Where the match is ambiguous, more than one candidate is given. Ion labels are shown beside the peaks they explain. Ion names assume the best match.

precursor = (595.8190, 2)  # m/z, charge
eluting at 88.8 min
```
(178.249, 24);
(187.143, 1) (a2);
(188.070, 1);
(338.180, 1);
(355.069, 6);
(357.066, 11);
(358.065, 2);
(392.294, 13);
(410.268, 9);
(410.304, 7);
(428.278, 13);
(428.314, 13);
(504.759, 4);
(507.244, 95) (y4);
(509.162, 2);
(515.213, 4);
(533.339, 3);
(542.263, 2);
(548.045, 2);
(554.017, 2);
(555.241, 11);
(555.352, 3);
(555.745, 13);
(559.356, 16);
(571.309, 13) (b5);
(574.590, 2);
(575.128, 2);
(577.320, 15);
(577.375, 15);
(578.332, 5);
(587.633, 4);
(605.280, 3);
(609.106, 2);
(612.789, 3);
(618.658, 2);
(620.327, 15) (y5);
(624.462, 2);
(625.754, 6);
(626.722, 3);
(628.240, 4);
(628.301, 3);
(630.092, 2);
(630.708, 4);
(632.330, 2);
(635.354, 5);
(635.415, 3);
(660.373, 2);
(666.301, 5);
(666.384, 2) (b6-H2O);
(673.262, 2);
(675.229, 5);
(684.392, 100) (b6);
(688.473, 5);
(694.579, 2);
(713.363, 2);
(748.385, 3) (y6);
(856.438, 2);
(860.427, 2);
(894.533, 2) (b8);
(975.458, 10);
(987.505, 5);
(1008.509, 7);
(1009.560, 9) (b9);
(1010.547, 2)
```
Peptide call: ITDIQIPLDY (secure, 98%)
Modified residues: none; Formula: C55H87N11O18; Precursor error: +0.3 ppm; Bonds covered: 5 of 9; Organism: Homo sapiens; Neutral mass: 1189.623 Da

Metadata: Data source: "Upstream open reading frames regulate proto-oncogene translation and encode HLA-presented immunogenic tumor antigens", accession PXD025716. Sample from Homo sapiens. Recorded for this sample: material: CD34-enriched hematopoietic progenitor cells from mobilized blood; clinical group: benign (no hematological malignancy); extract: HLA class I peptides (W6/32 immunoaffinity); method: nano-LC-MS/MS, Orbitrap Fusion Lumos, CID, positive. Enzyme: none (no digestion step). The fragments were produced by CID.